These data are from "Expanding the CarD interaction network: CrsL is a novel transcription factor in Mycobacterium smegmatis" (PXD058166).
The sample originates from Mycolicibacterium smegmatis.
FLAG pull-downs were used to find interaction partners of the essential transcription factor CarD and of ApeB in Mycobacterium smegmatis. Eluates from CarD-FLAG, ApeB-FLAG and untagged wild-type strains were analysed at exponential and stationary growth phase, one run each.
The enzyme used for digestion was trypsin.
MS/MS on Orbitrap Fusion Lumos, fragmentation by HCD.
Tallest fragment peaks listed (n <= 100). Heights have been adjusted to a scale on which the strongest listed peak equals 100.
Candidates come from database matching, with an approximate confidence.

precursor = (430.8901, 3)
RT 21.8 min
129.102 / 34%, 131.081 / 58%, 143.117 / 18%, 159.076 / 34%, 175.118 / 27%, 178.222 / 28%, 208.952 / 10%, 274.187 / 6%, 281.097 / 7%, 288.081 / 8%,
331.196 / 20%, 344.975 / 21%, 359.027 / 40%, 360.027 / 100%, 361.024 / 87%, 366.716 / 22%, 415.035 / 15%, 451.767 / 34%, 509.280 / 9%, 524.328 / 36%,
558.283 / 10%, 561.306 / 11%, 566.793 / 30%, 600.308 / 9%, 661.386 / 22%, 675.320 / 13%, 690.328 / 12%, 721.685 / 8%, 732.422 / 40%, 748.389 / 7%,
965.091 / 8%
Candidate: SADDGIAHHLVR (secure)
Molecular formula: C54H87N19O18
Precursor error: +0.6 ppm
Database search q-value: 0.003
Protein: Probable M18 family aminopeptidase 2 (apeB, I7FLC6)
Species: Mycolicibacterium smegmatis
Neutral mass: 1289.648 Da
Interpreted peaks:
* 131.08 = a2
* 732.42 = y6
* 524.33 = y4
* 451.77 = y8++
* 159.08 = b2
* 566.79 = y10++
* 175.12 = y1
* 661.39 = y5
* 366.72 = y6++
* 331.20 = y5++
* 558.28 = y10-NH3++
* 509.28 = y9++
* 288.08 = int. DDG
* 274.19 = y2